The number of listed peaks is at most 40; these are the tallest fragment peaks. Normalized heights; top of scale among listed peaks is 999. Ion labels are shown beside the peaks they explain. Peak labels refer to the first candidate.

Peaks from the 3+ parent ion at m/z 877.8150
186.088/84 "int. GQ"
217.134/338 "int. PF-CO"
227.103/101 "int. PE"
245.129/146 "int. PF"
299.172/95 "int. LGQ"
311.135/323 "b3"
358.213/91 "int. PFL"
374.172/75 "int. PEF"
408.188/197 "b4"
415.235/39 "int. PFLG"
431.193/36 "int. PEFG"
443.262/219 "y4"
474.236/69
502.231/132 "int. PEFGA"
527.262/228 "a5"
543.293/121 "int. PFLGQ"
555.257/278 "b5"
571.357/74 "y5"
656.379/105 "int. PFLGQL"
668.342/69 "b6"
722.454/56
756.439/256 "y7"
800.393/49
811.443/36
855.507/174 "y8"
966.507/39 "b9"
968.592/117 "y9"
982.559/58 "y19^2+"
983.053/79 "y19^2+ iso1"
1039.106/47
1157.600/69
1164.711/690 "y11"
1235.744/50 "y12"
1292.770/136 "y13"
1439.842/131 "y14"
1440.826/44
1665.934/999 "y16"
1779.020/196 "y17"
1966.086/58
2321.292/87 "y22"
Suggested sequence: (-17.03)-QAQPFLGQLPEFGAPVIVGQKPAQK
Confidence in the match: confident
Formula: C123H191N31O33; Share of listed intensity explained: 93%; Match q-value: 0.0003; Taxon: Sordaria macrospora; Neutral mass: 2630.423 Da; Order not fixed by the main ion series: Q1-Q3, G7-Q8, P10-E11, P15-V16, G19-Q20, P22-K25

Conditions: Species of origin: Sordaria macrospora. Conditions of this sample: material: mycelium; medium: Sordaria Westergaard's medium with 50 nM biotin and 40 mg/L arginine; time: 4 days growth; treatment: biotin boost 10 µM, 30 min; extract: biotin affinity purification (Strep-Tactin). Digestion: trypsin. The experiment used Q Exactive HF as its mass spectrometer. The peak lists were processed by MaxQuant, which moves fragments of known charge to their 1+ m/z.